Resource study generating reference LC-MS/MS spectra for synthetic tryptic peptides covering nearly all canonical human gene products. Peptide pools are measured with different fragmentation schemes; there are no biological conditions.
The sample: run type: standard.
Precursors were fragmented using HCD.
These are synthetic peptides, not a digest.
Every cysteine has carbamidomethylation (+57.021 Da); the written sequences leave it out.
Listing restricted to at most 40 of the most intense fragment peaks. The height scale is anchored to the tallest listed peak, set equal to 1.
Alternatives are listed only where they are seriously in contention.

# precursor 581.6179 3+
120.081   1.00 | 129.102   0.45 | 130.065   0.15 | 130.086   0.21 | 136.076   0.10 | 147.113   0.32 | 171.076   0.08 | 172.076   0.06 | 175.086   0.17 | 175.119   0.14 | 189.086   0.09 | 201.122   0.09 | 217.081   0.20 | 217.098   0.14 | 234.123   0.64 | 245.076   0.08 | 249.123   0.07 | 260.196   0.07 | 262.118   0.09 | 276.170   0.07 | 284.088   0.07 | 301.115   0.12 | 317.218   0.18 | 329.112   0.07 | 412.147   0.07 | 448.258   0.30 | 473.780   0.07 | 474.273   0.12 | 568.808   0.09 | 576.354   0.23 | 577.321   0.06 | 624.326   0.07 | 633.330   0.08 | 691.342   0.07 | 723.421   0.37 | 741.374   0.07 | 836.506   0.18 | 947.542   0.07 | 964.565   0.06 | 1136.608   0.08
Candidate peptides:
  NFTDEGDQLFKMGIK 99%
Modifications: none
Error: -1.5 ppm
Measured neutral mass: 1741.832 Da
Order not fixed by the main ion series: N1-F2, T3-D4, G6-D7
Assigned peaks: 120.081 [F immonium] | 129.102 [y1-H2O] | 130.086 [y1-NH3] | 147.113 [y1] | 189.086 [TD-CO internal] | 217.081 [TD internal] | 234.123 [a2] | 245.076 [DE internal] | 249.123 [FT internal] | 260.196 [y2] | 262.118 [b2] | 276.170 [FK internal] | 301.115 [GDQ internal] | 317.218 [y3] | 448.258 [y4] | 474.273 [y8-NH3^2] | 568.808 [y10^2] | 576.354 [y5] | 624.326 [y11-H2O^2] | 633.330 [y11^2] | 723.421 [y6] | 741.374 [y13^2] | 836.506 [y7] | 947.542 [y8-NH3] | 964.565 [y8] | 1136.608 [y10]